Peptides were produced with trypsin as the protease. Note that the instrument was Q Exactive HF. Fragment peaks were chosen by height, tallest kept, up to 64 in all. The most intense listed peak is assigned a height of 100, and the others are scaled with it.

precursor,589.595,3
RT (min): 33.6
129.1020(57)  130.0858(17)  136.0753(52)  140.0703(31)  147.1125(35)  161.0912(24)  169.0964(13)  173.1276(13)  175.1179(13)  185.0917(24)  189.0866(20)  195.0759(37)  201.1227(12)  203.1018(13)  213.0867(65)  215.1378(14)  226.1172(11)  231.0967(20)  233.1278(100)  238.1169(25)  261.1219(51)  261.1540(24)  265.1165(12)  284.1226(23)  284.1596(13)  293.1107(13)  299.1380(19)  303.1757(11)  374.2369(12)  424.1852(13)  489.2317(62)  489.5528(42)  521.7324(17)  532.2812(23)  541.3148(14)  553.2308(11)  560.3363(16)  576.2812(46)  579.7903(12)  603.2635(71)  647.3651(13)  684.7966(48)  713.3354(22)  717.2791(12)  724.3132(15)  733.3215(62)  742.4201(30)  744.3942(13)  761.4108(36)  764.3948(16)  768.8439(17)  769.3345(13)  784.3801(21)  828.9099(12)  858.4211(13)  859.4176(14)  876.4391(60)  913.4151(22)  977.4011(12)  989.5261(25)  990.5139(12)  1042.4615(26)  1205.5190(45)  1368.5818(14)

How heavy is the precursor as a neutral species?
By the relation M = (m/z − 1.00728) × 3, M is 1765.763 Da.

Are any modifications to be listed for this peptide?
No modifications to list.

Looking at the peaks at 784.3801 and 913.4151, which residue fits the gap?
The interval measures 129.0350 and matches glutamate (E), residue mass 129.0426.

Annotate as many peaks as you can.
- 147.1125: y1+
- 261.1540: y2+
- 576.2812: y5+
- 713.3354: y6+
- 784.3801: y7+
- 913.4151: y8+
- 1042.4615: y9+
- 521.7324: y9++
- 1205.5190: y10+
- 603.2635: y10++
- 1368.5818: y11+
- 684.7966: y11++
- 733.3215: y12++
- 768.8439: y13++
- 231.0967: b2+
- 129.1020: y1-H2O+
- 130.0858: y1-NH3+
- 724.3132: y12-H2O++
- 213.0867: b2-H2O+
- 284.1226: b3-H2O+
- 203.1018: a2+
- 169.0964: internal-AP
- 185.0917: internal-SP
- 233.1278: internal-PY-CO
- 261.1219: internal-PY
- 265.1165: internal-YE-CO
- 293.1107: internal-YE
- 424.1852: internal-PYY
- 553.2308: internal-PYYE
- 136.0753: imm Y

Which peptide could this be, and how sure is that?
* ETAPYYEEAHSPMNK 99%

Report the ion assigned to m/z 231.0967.
That's b2+ at m/z 231.0967, in other words the first 2 residues (ET), charge 1+.

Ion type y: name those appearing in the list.
y1, y2, y5, y6, y7, y8, y9, y10, y11, y12 and y13.